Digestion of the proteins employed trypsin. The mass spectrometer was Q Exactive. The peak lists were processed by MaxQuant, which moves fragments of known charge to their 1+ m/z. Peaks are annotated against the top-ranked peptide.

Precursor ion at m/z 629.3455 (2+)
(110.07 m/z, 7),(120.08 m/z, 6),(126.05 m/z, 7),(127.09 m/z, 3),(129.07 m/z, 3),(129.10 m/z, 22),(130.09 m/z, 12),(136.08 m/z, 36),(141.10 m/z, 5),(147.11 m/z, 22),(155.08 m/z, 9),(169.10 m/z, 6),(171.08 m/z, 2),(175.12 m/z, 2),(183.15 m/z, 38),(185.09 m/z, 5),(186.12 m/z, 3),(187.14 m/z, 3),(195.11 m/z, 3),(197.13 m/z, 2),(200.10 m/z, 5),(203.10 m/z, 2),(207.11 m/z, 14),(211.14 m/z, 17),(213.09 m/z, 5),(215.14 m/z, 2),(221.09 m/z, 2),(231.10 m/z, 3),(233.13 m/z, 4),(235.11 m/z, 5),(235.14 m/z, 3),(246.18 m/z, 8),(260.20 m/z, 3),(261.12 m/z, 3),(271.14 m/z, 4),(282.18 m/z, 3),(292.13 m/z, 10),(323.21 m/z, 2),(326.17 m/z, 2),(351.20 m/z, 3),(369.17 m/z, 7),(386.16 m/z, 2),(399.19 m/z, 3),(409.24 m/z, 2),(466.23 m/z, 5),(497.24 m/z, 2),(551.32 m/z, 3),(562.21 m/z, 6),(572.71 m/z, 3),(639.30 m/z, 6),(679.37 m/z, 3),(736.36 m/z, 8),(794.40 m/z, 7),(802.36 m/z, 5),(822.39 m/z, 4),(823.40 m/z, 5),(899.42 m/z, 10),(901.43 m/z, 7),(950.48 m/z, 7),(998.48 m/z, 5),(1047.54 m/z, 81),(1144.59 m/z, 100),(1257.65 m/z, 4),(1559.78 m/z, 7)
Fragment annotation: 127.09 -> internal PG-CO | 129.10 -> y1-H2O | 130.09 -> y1-NH3 | 136.08 -> Imm-Y | 147.11 -> y1 | 155.08 -> internal PG | 183.15 -> a2 | 195.11 -> internal PP | 200.10 -> internal QA | 207.11 -> internal AY-CO | 211.14 -> b2 | 235.11 -> internal AY | 246.18 -> y2 | 271.14 -> internal QAA | 351.20 -> internal PPGV | 369.17 -> internal PGVD | 386.16 -> internal DQAA | 409.24 -> y3 | 466.23 -> internal PPGVD | 497.24 -> internal PGVDQ | 551.32 -> y5 | 679.37 -> y6 | 794.40 -> y7 | 1047.54 -> y10 | 1144.59 -> y11
Interpretation: IPPGVDQAAYVK
Confidence: very high
Close rivals: -
Mods: none | Theoretical neutral mass: 1256.6765 Da | Error: -0.0 ppm | Intensity explained: 70% | Backbone bonds with an ion: 8 of 11 | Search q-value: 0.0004